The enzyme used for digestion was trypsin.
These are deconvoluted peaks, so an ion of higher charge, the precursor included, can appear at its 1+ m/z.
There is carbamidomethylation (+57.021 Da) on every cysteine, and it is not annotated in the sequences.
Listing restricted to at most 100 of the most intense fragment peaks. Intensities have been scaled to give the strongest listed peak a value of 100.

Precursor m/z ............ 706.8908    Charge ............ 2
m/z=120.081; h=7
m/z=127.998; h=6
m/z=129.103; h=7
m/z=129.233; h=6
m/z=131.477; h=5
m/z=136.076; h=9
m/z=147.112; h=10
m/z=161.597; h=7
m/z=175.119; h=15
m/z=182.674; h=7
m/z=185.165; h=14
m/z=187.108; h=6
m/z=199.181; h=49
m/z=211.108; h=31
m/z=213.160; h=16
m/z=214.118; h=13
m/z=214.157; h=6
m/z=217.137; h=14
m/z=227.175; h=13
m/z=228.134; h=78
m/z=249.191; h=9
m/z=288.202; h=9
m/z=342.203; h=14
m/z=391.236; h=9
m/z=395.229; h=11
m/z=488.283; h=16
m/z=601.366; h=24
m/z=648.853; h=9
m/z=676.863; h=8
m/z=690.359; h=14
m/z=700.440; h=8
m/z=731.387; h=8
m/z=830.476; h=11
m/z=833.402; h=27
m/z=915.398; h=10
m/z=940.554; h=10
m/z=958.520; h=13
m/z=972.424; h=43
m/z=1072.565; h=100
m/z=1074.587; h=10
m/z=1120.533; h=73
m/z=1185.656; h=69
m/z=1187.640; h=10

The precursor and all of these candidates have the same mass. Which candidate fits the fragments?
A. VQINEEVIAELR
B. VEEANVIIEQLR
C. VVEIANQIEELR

It's A: VQINEEVIAELR. Matched b and y ions by option: 9 for A, 2 for B and 2 for C.

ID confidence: 0.99
Peak labels: 175.119: y1, 185.165: internal VI-CO, 211.108: b2-NH3, 213.160: internal VI, 228.134: b2, 288.202: y2, 342.203: internal EVI, 488.283: y4, 601.366: y5, 700.440: y6, 958.520: y8, 1072.565: y9, 1185.656: y10